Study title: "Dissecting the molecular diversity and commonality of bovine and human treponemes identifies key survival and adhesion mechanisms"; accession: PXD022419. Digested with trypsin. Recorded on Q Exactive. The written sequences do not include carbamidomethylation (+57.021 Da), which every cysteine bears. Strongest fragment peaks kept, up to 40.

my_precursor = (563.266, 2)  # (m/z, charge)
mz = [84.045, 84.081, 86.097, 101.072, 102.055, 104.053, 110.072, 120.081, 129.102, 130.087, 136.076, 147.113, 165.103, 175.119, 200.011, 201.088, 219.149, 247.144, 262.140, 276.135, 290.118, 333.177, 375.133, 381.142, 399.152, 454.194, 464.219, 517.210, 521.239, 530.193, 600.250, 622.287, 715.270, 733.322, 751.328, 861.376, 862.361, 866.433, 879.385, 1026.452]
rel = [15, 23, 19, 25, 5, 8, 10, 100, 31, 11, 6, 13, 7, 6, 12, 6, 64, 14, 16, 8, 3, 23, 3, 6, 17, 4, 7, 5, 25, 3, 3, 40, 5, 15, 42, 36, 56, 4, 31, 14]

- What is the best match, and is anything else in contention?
  VFQETGMADK
Estimated confidence: 99%

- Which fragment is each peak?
  120.081 = Imm-F; 219.149 = a2; 862.361 = y8-NH3; 751.328 = y7; 622.287 = y6; 861.376 = y8-H2O; 129.102 = y1-H2O; 879.385 = y8; 101.072 = Imm-Q; 521.239 = y5; 333.177 = y3; 84.081 = Imm-K-NH3; 262.140 = y2; 84.045 = Imm-E-H2O; 733.322 = y7-H2O; 247.144 = b2; 1026.452 = y9; 147.113 = y1; 130.087 = y1-NH3; 104.053 = Imm-M; 276.135 = FQ internal; 464.219 = y4; 102.055 = Imm-E; 375.133 = GMAD internal; 290.118 = TGM internal

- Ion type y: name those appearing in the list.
  y1, y2, y3, y4, y5, y6, y7, y8 and y9.

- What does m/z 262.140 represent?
  The peak at m/z 262.140 is the ion y2, which here means the last 2 residues (DK), charge 1+.

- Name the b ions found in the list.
  b2.